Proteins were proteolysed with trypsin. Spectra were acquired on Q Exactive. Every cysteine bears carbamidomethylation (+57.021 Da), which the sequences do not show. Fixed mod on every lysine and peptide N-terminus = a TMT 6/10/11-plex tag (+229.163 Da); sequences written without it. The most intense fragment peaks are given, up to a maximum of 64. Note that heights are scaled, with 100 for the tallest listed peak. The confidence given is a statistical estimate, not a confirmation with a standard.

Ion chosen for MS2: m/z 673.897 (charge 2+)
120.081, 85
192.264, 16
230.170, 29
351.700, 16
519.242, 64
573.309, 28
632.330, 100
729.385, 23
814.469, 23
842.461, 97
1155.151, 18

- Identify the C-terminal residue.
  Leucine or isoleucine, L/I.

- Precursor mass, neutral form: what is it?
  1345.779 Da, i.e. (m/z − 1.00728) × 2.

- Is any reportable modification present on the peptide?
  No reportable modification.

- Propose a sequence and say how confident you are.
  - ECLPLIIFL, 98%

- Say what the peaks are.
  * 120.081 = F immonium
* 230.170 = tag ion
* 519.242 = b2
* 632.330 = b3
* 729.385 = b4
* 814.469 = a5
* 842.461 = b5

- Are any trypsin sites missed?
  No site was missed.

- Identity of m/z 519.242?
  The peak at m/z 519.242 is the ion b2, which here means the first 2 residues (EC), charge 1+.

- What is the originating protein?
  Small ribosomal subunit protein eS4 (rps4x, Q642H9), residues 40 to 48.

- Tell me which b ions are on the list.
  b2, b3, b4 and b5.